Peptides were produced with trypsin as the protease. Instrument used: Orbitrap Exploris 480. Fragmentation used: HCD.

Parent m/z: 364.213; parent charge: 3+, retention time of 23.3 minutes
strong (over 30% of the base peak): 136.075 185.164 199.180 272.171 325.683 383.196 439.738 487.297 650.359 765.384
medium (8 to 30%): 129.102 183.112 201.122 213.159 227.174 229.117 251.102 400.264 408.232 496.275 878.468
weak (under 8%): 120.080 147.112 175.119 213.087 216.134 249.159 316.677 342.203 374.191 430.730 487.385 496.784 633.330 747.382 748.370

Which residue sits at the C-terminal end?
Residue: arginine (R).

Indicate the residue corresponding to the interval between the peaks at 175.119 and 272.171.
Delta = 97.052; match: proline (P) (residue mass 97.053).

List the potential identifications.
VILDYSKPR (99%)

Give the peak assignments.
imm Y = 136.075, y1 = 175.119, a2 = 185.164, IL-CO internal = 199.180, LD-CO internal = 201.122, b2 = 213.159, SK internal = 216.134, IL internal = 227.174, LD internal = 229.117, YS internal = 251.102, y2 = 272.171, y5-H2O++ = 316.677, y5++ = 325.683, ILD internal = 342.203, y6-H2O++ = 374.191, y6++ = 383.196, y3 = 400.264, y7-H2O++ = 430.730, y7++ = 439.738, y4 = 487.297, y8++ = 496.275, y5-NH3 = 633.330, y5 = 650.359, y6 = 765.384, y7 = 878.468

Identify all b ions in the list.
b2.